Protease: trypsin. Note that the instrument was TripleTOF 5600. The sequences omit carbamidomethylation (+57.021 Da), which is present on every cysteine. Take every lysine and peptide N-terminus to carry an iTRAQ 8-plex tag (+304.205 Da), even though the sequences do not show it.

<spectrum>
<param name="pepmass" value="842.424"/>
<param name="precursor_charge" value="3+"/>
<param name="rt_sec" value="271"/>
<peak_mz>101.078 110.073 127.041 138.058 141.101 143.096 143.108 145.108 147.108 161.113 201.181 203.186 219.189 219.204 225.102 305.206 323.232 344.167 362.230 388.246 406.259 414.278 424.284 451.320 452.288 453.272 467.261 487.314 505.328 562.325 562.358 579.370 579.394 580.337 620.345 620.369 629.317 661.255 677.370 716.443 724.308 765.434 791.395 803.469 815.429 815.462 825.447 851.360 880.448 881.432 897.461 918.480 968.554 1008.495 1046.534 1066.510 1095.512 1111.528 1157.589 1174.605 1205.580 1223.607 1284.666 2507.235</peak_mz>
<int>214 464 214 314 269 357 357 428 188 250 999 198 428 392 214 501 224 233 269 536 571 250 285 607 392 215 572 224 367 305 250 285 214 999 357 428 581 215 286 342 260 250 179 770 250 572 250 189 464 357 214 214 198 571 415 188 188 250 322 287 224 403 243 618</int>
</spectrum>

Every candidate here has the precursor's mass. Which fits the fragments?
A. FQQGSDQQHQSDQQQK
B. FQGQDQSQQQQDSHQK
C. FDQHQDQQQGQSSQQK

Pick B, FQGQDQSQQQQDSHQK.

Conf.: very strong, 99%
Marked peaks: {"580.337": "b2", "803.469": "y4", "451.320": "y1", "1008.495": "b6", "110.073": "immonium H", "880.448": "b5", "1046.534": "y6", "1223.607": "b8", "452.288": "b1", "620.345": "b3-NH3", "716.443": "y3", "1157.589": "y7-NH3", "562.325": "b2-H2O", "1174.605": "y7", "424.284": "a1", "579.370": "y2", "765.434": "b4", "562.358": "y2-NH3", "1284.666": "y8-H2O", "1205.580": "b8-H2O", "918.480": "y5"}